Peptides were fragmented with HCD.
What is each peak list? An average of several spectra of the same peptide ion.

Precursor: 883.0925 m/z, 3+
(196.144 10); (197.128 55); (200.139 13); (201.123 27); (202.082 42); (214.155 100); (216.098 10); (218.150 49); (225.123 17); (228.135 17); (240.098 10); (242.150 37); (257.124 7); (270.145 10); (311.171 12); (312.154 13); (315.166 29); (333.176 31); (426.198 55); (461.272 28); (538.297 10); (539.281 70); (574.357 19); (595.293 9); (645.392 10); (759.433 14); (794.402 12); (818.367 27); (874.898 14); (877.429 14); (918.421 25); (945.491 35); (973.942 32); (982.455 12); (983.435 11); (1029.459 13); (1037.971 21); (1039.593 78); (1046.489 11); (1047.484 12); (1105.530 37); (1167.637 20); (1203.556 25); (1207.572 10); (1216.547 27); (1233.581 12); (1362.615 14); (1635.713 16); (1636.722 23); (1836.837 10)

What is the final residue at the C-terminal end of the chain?
K, that is, lysine.

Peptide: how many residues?
Residue count: 24.

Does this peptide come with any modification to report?
Yes, it has carbamidomethylation on C15.

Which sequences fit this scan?
QISNLQQSISDAEQC[Carbamidomethyl]GENALKDAK
ID confidence: 0.99
Alternatives: none in contention

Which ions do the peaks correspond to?
214.155 is a2, 539.281 is b5-NH3, 426.198 is b4-NH3, 218.150 is y2, 202.082 is internal-SN, 242.150 is b2, 1105.530 is y10, 945.491 is y9, 973.942 is y18-NH3++, 333.176 is y3, 315.166 is y3-H2O, 461.272 is y4, 201.123 is y2-NH3, 1216.547 is y11-NH3, 818.367 is y15++, 918.421 is y17++, 1203.556 is y22++, 1636.722 is y15 13C, 1037.971 is y19-NH3++, 574.357 is y5, 228.135 is internal-NL, 225.123 is b2-NH3, 1635.713 is y15, 874.898 is y16++, 1362.615 is y12, 759.433 is y7, 877.429 is p-NH3+++, 200.139 is y2-H2O, 312.154 is b3-NH3, 982.455 is y18++, 1233.581 is y11, 311.171 is b3-H2O, 794.402 is b7-H2O, 1046.489 is y19++, 538.297 is b5-H2O, 645.392 is y6, 216.098 is internal-QS, 257.124 is internal-QQ

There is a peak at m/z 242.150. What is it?
m/z 242.150 is b2: the first 2 residues (QI), charge 1+.

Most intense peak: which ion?
Assignment for m/z 214.155: a2, i.e. the first 2 residues (QI), charge 1+, minus CO.